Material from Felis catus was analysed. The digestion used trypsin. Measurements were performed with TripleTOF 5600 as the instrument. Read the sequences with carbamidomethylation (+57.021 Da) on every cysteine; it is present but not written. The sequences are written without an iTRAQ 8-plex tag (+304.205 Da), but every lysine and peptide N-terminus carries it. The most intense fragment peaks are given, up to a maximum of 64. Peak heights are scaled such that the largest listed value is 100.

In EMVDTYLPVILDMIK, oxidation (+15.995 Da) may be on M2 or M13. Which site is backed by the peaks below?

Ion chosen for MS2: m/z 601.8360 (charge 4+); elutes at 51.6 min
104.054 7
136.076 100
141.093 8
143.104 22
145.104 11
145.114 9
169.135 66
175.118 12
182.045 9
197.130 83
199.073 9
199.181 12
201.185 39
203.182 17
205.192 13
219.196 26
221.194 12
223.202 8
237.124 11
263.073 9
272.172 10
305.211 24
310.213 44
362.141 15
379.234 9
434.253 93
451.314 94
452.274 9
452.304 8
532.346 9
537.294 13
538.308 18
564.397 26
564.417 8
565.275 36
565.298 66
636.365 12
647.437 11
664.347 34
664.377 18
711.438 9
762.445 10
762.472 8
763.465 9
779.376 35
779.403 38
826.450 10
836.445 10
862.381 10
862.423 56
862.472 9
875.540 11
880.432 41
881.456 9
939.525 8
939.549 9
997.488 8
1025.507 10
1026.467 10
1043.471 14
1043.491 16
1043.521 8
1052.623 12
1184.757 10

Checked against b2 at 565.298, b4 at 779.403 and b5 at 880.432: M13 fits, no fit for M2. M13 is the modified position, so the peptide reads EMVDTYLPVILDM[Oxidation]IK.

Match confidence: very strong, 99%
Assigned peaks: 104.054 M immonium, 136.076 Y immonium, 305.211 tag ion, 310.213 int LPV, 434.253 b1, 451.314 y1, 537.294 a2, 564.397 y2, 565.298 b2, 636.365 a3, 647.437 y3-CH4SO, 664.377 b3, 711.438 y3, 779.403 b4, 826.450 y4, 862.423 b5-H2O, 862.472 y12-NH3++, 875.540 y5-CH4SO, 880.432 b5, 939.549 y5, 1025.507 b6-H2O, 1043.491 b6, 1052.623 y6